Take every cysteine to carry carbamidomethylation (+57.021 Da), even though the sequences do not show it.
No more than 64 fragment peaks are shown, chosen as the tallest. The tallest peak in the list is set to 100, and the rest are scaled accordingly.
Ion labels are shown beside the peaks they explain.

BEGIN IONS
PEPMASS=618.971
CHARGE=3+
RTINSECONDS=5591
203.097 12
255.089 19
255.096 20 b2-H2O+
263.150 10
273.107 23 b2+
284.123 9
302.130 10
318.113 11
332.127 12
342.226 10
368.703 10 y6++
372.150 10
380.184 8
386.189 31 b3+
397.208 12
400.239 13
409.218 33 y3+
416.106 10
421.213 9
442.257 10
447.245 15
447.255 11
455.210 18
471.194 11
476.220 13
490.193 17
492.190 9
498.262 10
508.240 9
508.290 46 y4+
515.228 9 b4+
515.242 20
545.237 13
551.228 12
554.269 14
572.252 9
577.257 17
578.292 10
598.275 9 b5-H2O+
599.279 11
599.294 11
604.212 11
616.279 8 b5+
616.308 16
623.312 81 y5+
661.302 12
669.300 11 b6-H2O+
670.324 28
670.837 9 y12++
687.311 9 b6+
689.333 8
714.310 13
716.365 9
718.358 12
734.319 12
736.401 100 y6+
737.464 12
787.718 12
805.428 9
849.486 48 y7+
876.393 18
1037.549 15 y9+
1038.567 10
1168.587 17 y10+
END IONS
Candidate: (+42.01)-TELETAMGMIIDVFSR, probability 0.99
Intensity explained: 45% | Measured neutral mass: 1853.891 Da | Order taken from the database: T1-E2, G8-M9, F14-R16

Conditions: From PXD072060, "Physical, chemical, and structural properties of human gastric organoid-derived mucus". Species listed for the study: Homo sapiens and Sus scrofa domesticus. The digestion used trypsin. The experiment used Bruker Daltonics timsTOF series as its mass spectrometer.